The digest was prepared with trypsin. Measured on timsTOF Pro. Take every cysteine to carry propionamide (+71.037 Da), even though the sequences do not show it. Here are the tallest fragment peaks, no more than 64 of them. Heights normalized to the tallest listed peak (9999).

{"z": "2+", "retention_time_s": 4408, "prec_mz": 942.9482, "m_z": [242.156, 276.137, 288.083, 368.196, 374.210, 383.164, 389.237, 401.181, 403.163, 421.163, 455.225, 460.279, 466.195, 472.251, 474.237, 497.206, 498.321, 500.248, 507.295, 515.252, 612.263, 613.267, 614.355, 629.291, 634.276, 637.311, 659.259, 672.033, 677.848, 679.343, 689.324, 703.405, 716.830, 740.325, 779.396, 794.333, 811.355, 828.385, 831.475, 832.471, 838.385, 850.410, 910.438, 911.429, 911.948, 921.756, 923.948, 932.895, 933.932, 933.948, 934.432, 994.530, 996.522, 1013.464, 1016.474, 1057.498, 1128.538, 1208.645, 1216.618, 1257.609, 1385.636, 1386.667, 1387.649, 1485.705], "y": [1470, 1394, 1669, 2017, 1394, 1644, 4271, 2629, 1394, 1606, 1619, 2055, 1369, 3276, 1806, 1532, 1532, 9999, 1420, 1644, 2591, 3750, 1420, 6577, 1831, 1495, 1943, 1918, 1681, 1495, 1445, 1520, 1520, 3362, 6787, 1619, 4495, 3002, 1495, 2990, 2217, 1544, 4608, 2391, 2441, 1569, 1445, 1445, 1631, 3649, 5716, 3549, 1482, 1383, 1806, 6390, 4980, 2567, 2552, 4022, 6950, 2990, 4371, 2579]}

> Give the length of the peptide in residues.
17 amino acid residues.

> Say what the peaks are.
389.237: y3 +EIK
460.279: y4 +A
779.396: y7 +TM[+15.9949]A
910.438: y8 +M
1057.498: y9 +F
1128.538: y10 +A
1385.636: y12 +EQ
850.410: y15²⁺ +TNV
401.181: b4
500.248: b5 +V
629.291: b6 +E
828.385: b8 +QA
614.355: y6-CH4SO
383.164: b4-H2O
612.263: b6-NH3
740.325: b7-NH3
811.355: b8-NH3
472.251: a5
933.948: prec-H2O²⁺
934.432: prec-NH3²⁺

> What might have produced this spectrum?
NATNVEQAFMTM[+15.9949]AAEIK
Match probability: 0.99

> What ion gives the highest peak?
Assignment for m/z 500.248: b5, i.e. the first 5 residues (NATNV), charge 1+.

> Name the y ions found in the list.
y3, y4, y7, y8, y9, y10, y12 and y15.

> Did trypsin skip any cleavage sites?
No missed cleavages.

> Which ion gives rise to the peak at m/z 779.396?
The ion y7 accounts for m/z 779.396: the last 7 residues (TMAAEIK), charge 1+.